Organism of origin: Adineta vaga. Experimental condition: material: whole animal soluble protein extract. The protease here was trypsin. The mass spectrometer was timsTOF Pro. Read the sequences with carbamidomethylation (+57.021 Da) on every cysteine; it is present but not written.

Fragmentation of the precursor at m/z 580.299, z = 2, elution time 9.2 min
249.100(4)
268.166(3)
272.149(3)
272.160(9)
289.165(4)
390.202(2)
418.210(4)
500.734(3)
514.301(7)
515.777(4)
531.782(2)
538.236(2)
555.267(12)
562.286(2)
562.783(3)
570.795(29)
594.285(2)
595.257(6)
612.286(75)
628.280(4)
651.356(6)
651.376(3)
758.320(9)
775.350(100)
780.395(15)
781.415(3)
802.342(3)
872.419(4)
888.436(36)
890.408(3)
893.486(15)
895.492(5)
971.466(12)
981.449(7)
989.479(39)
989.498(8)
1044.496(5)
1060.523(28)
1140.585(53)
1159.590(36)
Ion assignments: {"y(2) +NR": 289.165, "y(3) +E": 418.210, "y(4) +H": 555.267, "y(5) +G": 612.286, "y(6) +Y": 775.350, "y(7) +L": 888.436, "y(8) +T": 989.479, "y(9) +A": 1060.523, "b(3) +VAT": 272.160, "y(4)-NH3": 538.236, "y(5)-H2O": 594.285, "y(5)-NH3": 595.257, "y(6)-NH3": 758.320, "y(8)-H2O": 971.466, "p": 1159.590}
Top candidate: VATLYGHENR
How sure: 99%
PTMs: none
Measured neutral mass: 1158.583 Da
Stretches of unproven order: N9-R10